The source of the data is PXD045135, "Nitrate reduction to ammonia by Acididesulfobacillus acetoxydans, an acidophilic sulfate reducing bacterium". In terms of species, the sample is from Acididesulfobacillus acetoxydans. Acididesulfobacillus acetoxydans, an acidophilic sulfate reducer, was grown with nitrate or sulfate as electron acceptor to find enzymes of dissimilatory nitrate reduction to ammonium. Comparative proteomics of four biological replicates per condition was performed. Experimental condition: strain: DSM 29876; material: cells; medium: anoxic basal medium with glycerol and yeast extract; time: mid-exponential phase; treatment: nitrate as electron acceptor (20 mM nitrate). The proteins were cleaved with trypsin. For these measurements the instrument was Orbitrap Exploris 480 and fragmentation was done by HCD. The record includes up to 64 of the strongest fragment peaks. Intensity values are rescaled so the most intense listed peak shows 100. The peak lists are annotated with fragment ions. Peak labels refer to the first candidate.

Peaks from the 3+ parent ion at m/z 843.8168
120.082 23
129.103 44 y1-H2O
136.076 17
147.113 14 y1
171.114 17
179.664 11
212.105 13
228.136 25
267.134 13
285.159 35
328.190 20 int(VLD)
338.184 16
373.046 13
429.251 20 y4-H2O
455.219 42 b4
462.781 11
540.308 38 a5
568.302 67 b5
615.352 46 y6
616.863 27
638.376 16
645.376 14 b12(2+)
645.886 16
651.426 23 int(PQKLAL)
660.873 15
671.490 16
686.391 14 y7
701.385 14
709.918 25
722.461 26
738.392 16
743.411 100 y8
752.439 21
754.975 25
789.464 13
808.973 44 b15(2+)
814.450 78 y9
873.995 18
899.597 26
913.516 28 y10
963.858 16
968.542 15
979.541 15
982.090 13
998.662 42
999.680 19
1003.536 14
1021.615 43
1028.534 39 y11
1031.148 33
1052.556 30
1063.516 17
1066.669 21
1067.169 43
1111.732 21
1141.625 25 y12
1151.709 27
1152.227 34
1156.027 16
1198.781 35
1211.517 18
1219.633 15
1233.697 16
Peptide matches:
* IPEDIPQKLALAVLDVAGAPAQTAK 90%
Elemental formula: C114H193N29O35; Theoretical neutral mass: 2528.4214 Da; Mass error: +2.8 ppm; Cleavages seen: 11 of 24; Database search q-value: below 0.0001; Protein match: L-erythro-3,5-diaminohexanoate dehydrogenase (DEACI_2072, A0A8S0XBM3); Protein positions: 163-187; Neutral mass: 2528.429 Da; Stretches of unproven order: I1-D4, P6-A12, P20-A24
Likely co-fragmented peptide: LNGLAVRVPTPNVSLVDLVAILKK (3+, m/z 843.86): b2 228.136, b3 285.159, y6 671.490, y8 899.597, y9 998.662, y11 1198.781